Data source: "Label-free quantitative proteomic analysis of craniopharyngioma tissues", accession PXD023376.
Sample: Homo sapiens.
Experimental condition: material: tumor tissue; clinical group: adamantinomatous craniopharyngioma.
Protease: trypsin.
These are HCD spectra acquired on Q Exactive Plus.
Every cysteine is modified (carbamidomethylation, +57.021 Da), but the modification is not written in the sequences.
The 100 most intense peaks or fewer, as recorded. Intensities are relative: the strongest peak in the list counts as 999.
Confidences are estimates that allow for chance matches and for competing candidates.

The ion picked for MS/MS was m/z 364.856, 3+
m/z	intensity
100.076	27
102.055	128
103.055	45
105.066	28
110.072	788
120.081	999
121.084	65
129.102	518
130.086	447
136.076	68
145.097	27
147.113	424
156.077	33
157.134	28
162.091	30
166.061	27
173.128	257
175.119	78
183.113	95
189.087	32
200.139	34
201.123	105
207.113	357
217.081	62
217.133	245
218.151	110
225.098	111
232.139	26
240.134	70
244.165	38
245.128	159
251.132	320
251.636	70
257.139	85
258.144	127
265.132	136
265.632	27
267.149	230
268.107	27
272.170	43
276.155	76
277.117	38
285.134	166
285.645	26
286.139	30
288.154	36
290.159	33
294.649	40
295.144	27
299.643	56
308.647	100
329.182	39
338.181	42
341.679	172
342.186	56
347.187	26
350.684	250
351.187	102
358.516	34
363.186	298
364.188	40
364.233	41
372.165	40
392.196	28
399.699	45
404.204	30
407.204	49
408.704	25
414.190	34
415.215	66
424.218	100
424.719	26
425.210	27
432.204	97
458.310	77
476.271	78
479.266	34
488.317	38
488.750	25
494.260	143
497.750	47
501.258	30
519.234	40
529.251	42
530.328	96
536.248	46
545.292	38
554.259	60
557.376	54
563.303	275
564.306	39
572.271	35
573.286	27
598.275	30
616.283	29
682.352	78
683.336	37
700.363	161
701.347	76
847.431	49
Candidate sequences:
* PFFHSLSEK via the M+1 peak	90%
* LYSLDPEQK	5%
PTMs: none
Formula: C52H74N12O14
Calculated mass: 1090.5447 Da
Share of listed intensity explained: 75%
Bonds covered: 8 of 8
Precursor neutral mass: 1091.546 Da (M+1 peak)
Fragment assignments for the first candidate: 120.081 -> imm F, 110.072 -> imm H, 129.102 -> y1-H2O, 130.086 -> y1-NH3, 147.113 -> y1, 363.186 -> y3, 563.303 -> y5, 173.128 -> int. SL-CO, 350.684 -> y6++, 217.133 -> a2, 267.149 -> int. FF-CO, 341.679 -> y6-H2O++, 285.134 -> int. FH, 700.363 -> y6, 245.128 -> b2, 265.132 -> b4++, 102.055 -> imm E, 258.144 -> y2-H2O, 225.098 -> int. HS, 201.123 -> int. SL, 351.187 -> y6++ M+1, 424.218 -> y7++, 308.647 -> b5++, 432.204 -> int. FFH, 183.113 -> int. SL-H2O, 257.139 -> int. FH-CO, 682.352 -> y6-H2O, 476.271 -> y4, 276.155 -> y2, 415.215 -> y7-H2O++, 121.084 -> imm F M+1, 217.081 -> int. SE, 299.643 -> b5-H2O++, 847.431 -> y7, 497.750 -> y8++, 399.699 -> b7-H2O++, 338.181 -> int. HSL, 529.251 -> b4, 519.234 -> int. FFHS, 372.165 -> int. FHS, 364.188 -> y3 M+1, 564.306 -> y5 M+1, 545.292 -> y5-H2O, 683.336 -> y6-NH3, 288.154 -> int. SLS, 358.516 -> parent-H2O+++, 189.087 -> int. SE-CO, 501.258 -> a4, 286.139 -> int. FH M+1, 598.275 -> b5-H2O, 616.283 -> b5, 392.196 -> b3, 265.632 -> b4++ M+1, 295.144 -> int. FF, 425.210 -> int. HSLS, 424.719 -> y7++ M+1, 408.704 -> b7++, 488.750 -> y8-H2O++